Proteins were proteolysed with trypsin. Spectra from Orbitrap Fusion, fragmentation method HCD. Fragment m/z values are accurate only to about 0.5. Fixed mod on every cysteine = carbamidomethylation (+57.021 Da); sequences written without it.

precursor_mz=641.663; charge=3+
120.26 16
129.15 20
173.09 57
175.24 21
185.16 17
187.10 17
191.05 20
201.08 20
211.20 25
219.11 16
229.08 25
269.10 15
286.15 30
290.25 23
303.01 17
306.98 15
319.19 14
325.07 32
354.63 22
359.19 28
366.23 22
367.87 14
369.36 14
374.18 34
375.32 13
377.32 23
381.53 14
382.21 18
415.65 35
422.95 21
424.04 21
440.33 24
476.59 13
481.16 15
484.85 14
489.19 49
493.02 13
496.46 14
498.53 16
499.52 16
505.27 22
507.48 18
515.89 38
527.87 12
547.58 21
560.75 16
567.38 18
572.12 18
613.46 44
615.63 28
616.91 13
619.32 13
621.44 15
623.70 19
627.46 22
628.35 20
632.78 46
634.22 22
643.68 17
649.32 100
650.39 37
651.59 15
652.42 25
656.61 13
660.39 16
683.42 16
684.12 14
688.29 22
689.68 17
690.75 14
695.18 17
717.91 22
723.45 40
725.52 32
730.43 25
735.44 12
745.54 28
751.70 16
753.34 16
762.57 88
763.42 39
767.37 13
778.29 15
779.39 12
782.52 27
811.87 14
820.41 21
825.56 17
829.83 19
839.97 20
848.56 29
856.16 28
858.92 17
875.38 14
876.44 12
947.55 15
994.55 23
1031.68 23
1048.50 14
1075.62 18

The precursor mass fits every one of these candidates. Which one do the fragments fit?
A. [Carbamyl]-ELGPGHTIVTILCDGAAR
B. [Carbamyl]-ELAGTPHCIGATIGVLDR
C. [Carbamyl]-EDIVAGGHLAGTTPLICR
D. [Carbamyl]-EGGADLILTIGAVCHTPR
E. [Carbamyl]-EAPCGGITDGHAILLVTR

[Carbamyl]-ELGPGHTIVTILCDGAAR, candidate A. Counting the matched b and y ions gives 20 for A, 10 for B, 5 for C, 8 for D and 11 for E.

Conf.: 90%
Peak labels:
mz,ion
175.24,y1+
374.18,y4+
489.19,y5+
649.32,y6+
762.57,y7+
875.38,y8+
1075.62,y10+
173.09,b1+
286.15,b2+
440.33,b4+
634.22,b6+
735.44,b7+
848.56,b8+
947.55,b9+
1048.50,b10+
717.91,b13++
515.89,b10-H2O++
325.07,y6++ or b3-H2O+
650.39,y6+ M+1
763.42,y7+ M+1